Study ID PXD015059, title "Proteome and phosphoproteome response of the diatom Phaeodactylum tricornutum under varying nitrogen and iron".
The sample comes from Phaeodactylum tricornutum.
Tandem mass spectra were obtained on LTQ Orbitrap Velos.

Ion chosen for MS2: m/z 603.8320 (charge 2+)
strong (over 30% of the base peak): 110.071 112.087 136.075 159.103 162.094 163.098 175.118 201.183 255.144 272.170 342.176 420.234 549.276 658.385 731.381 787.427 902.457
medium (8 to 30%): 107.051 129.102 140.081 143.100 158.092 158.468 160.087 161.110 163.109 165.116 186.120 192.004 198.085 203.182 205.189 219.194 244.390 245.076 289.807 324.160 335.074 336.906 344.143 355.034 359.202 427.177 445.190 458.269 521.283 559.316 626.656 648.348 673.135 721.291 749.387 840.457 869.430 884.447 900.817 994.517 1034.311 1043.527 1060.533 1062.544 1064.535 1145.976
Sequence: [iTRAQ8plex]-DEVTVSPR 0.99
Modifications: an iTRAQ 8-plex tag on the N-terminus
Chemical formula: C44[13C]7H87N14[15N]O18
Calculated monoisotopic mass: 1205.6559 Da
Explained intensity: 45%
Order not fixed by the main ion series: none
Labelled peaks: 112.087 = immonium R-NH3, 158.092 = y1-NH3, 175.118 = y1, 255.144 = y2-NH3, 272.170 = y2, 342.176 = y3-NH3, 359.202 = y3, 420.234 = b1, 458.269 = y4, 521.283 = a2, 549.276 = b2, 559.316 = y5, 648.348 = b3, 658.385 = y6, 731.381 = b4-H2O, 749.387 = b4, 787.427 = y7